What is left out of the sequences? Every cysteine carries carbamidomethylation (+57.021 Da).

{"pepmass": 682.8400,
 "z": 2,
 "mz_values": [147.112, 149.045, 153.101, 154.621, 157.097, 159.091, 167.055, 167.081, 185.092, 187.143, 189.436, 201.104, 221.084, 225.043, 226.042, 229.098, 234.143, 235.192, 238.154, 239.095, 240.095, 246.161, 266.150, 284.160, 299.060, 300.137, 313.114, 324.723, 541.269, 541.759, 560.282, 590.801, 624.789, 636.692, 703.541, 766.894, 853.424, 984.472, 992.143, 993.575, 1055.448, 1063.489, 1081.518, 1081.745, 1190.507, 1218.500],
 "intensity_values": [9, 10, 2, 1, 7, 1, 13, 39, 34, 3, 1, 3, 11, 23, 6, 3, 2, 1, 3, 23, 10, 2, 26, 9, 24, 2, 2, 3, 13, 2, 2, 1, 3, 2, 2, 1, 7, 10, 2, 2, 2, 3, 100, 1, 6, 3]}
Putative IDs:
1. PSVPMASTSATTSK, 90%
Precursor mass error: +0.1 ppm
Explained intensity: 58%
Cleavages seen: 6 of 13
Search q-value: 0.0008
Protein: UPF3 domain-containing protein (smg-4, Q8WQF3)
Location: 213-226
Taxon: Caenorhabditis elegans
Observed mass: 1363.665 Da
Annotation: 147.112: y1, 157.097: a2, 167.081: b2-H2O, 185.092: b2, 201.104: PM-CO internal, 229.098: PM internal, 234.143: y2, 266.150: b3-H2O, 284.160: b3, 300.137: PMA internal, 590.801: y12 2+, 853.424: y9, 984.472: y10, 1081.518: y11

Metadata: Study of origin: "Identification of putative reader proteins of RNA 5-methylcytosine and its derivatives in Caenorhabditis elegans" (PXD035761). The sample material stems from Caenorhabditis elegans. Sample conditions: material: whole worm lysate, RNA bait pulldown; time: gravid adult; medium: NGM plates with E. coli HB101. Proteolytic enzyme: trypsin. Mass spectrometer: Q Exactive. Charge deconvolution was applied to those fragments whose charge was readable.